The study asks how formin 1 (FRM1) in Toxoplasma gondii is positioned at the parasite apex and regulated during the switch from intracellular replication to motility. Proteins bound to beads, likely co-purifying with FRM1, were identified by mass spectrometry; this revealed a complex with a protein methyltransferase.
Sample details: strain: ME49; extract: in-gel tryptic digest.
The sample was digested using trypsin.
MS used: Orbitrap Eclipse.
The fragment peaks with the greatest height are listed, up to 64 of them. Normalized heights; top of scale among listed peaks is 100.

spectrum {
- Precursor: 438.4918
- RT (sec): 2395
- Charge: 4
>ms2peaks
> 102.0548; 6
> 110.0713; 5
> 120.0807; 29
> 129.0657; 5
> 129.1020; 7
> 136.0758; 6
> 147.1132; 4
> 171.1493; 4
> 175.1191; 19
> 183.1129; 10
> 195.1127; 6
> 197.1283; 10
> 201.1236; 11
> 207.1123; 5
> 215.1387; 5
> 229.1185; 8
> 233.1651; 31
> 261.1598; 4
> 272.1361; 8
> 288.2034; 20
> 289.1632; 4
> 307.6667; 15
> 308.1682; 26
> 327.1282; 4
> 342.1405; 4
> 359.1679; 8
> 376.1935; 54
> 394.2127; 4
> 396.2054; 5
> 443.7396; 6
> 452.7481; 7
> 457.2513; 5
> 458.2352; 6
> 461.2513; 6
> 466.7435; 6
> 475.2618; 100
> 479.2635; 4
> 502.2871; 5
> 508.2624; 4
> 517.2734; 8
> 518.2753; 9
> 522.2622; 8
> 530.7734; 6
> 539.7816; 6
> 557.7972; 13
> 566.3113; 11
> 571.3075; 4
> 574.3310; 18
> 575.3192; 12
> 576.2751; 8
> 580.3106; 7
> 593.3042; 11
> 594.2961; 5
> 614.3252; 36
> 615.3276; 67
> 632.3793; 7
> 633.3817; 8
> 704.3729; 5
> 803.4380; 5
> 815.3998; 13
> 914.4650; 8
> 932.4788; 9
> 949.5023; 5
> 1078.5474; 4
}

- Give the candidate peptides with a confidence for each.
  1. EVLHDKVEQVVVSNR (0.99)

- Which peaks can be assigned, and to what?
  102.0548 → a1
110.0713 → H immonium
175.1191 → y1
201.1236 → a2
229.1185 → b2
272.1361 → y2-NH3
289.1632 → y2
359.1679 → y3-NH3
376.1935 → y3
457.2513 → y4-H2O
458.2352 → y4-NH3
461.2513 → b4-H2O
466.7435 → b8-H2O^2
475.2618 → y4
479.2635 → b4
530.7734 → b9-H2O^2
539.7816 → b9^2
574.3310 → y5
576.2751 → b5-H2O
580.3106 → b10-H2O^2
594.2961 → b5
704.3729 → b6-H2O
803.4380 → b7-H2O
932.4788 → b8-H2O
1078.5474 → b9

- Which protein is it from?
  Heat shock protein HSP90 (HSP90, A0A125YVB7), residues 554 to 568.